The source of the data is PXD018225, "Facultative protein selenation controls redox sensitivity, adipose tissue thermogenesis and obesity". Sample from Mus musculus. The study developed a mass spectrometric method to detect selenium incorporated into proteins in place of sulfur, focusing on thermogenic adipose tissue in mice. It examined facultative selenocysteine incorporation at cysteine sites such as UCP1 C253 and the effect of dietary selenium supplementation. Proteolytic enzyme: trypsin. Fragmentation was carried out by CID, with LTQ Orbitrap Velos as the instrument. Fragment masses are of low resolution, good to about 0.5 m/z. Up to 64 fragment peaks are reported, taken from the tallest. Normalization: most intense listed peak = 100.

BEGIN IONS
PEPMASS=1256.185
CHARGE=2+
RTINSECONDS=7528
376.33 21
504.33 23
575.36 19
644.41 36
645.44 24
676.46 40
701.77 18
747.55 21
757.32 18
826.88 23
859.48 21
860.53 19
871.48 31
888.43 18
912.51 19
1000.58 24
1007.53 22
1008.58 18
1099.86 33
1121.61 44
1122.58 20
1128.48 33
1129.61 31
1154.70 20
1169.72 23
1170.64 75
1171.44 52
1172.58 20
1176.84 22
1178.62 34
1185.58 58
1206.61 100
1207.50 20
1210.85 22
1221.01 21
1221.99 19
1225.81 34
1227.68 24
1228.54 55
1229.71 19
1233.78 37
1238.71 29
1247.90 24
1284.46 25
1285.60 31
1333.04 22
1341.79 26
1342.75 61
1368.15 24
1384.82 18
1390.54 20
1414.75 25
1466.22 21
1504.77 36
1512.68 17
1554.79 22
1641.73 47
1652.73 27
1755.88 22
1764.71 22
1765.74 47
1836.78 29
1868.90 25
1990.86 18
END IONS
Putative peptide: (tmt)-AK(succ)DINQEVYNFLATAGAK(tmt) (0.90)
Modifications: a TMT 6/10/11-plex tag on the N-terminus, succinylation on K2 and a TMT 6/10/11-plex tag on K18; Formula: C107[13C]8H181N25[15N]2O35; Backbone bonds with an ion: 12 of 17; Species: Mus musculus; Measured neutral mass: 2510.355 Da; Residues whose order the peaks leave open: A1-D3, I4-N5, Q6-E7, G16-A17
Interpreted peaks:
| m/z | ion |
|---|---|
| 1121.61 | y9+ |
| 676.46 | y5+ |
| 1504.77 | b10+ |
| 644.41 | b3+ |
| 1128.48 | b7+ |
| 871.48 | b5+ |
| 1227.68 | b8+ |
| 504.33 | y3+ |
| 1007.53 | y8+ |
| 747.55 | y6+ |
| 376.33 | y1+ |
| 1122.58 | y9+ iso1 |
| 860.53 | y7+ |
| 575.36 | y4+ |
| 1008.58 | y8+ iso1 |
| 757.32 | b4+ or y12++ |